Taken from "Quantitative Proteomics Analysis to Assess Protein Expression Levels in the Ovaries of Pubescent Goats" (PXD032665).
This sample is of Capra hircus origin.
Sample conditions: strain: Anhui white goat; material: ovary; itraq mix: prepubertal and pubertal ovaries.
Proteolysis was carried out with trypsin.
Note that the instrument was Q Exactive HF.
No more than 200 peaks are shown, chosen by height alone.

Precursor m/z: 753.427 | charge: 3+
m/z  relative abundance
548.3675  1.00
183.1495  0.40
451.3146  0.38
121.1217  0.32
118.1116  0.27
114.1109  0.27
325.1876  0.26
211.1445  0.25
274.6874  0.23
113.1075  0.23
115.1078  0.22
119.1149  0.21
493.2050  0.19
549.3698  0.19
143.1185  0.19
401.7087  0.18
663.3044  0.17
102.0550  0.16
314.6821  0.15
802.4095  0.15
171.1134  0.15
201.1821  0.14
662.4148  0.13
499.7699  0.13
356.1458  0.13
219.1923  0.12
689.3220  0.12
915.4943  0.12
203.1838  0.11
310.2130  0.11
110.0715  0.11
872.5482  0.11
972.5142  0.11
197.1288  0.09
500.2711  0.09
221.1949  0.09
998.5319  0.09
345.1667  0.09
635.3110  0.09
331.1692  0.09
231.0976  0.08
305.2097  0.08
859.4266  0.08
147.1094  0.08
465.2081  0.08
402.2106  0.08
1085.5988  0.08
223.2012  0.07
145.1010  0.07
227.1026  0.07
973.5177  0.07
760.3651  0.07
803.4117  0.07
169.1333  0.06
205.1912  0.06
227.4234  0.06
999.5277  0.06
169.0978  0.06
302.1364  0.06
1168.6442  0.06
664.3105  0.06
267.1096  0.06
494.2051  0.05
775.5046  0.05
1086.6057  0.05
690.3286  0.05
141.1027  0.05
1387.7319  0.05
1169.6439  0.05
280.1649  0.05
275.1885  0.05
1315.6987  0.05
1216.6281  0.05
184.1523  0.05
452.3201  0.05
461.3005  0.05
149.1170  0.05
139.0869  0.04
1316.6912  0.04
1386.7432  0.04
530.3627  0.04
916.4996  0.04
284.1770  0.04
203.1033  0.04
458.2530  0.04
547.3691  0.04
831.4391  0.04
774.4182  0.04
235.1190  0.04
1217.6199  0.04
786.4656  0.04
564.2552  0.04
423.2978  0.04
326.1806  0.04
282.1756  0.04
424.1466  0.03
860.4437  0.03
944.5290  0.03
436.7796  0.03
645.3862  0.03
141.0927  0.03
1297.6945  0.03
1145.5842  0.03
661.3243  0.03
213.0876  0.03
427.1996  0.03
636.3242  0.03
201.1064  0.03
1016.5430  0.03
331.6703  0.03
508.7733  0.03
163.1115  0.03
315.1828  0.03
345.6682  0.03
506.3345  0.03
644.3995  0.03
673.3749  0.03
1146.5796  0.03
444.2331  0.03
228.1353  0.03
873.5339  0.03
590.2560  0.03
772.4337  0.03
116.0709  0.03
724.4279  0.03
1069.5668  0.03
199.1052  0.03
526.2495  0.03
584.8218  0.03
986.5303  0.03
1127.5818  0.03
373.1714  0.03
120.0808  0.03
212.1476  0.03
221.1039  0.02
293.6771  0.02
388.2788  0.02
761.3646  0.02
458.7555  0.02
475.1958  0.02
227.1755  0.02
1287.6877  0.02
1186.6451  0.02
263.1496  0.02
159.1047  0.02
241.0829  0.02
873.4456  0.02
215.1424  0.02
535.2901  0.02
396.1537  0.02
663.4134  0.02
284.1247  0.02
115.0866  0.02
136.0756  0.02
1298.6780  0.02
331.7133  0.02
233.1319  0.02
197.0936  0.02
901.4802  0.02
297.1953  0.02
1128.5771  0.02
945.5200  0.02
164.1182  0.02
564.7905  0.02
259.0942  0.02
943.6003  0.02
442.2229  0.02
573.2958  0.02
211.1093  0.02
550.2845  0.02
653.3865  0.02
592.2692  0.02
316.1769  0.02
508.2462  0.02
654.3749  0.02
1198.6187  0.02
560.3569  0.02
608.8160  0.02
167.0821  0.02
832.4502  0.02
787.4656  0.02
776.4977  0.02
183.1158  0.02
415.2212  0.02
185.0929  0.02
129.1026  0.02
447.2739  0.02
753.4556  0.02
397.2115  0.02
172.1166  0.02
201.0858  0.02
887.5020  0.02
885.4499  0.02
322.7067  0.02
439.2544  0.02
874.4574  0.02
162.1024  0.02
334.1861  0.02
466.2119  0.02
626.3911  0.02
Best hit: VAPEEHPVLLTEAPLNPK[iTRAQ8plex]
How sure: 99%
Modifications: an iTRAQ 8-plex tag on K18; Molecular formula: C96[13C]7H168N25[15N]O30; Explained intensity: 54%; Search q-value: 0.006; Measured neutral mass: 2257.259 Da; Order taken from the database: V1-A2, P3-E4
Fragment assignments: 102.0550 (imm E) | 110.0715 (imm H) | 113.1075 (tag reporter) | 114.1109 (tag reporter) | 115.1078 (tag reporter) | 118.1116 (tag reporter) | 119.1149 (tag reporter) | 121.1217 (tag reporter) | 143.1185 (a2) | 171.1134 (b2) | 172.1166 (b2 13C) | 274.6874 (y2++) | 275.1885 (y2++ 13C) | 284.1247 (int TEA-H2O) | 302.1364 (int TEA) | 305.2097 (intact tag) | 310.2130 (int PVL) | 325.1876 (int PLN) | 331.7133 (y3++) | 334.1861 (int HPV) | 356.1458 (int PEE) | 396.1537 (int EEH) | 397.2115 (b4) | 415.2212 (int LTEA) | 423.2978 (int PVLL) | 436.7796 (y5++) | 447.2739 (int HPVL) | 451.3146 (y1) | 452.3201 (y1 13C) | 493.2050 (int PEEH) | 494.2051 (int PEEH 13C) | 508.2462 (b5-H2O) | 526.2495 (b5) | 530.3627 (y2-H2O) | 548.3675 (y2) | 549.3698 (y2 13C) | 584.8218 (b11-H2O++) | 590.2560 (int PEEHP) | 635.3110 (a6) | 644.3995 (y3-H2O) | 645.3862 (y3-NH3) | 653.3865 (int PVLLTE) | 662.4148 (y3) | 663.3044 (b6) | 663.4134 (y3 13C) | 664.3105 (b6 13C) | 689.3220 (int PEEHPV) | 690.3286 (int PEEHPV 13C) | 760.3651 (b7) | 761.3646 (b7 13C) | 775.5046 (y4) | 831.4391 (a8) | 859.4266 (b8) | 872.5482 (y5) | 943.6003 (y6) | 972.5142 (b9) | 973.5177 (b9 13C) | 1085.5988 (b10) | 1086.6057 (b10 13C) | 1168.6442 (b11-H2O) | 1169.6439 (b11-H2O 13C) | 1186.6451 (b11) | 1287.6877 (a12) | 1297.6945 (b12-H2O) | 1315.6987 (b12) | 1316.6912 (b12 13C) | 1386.7432 (b13)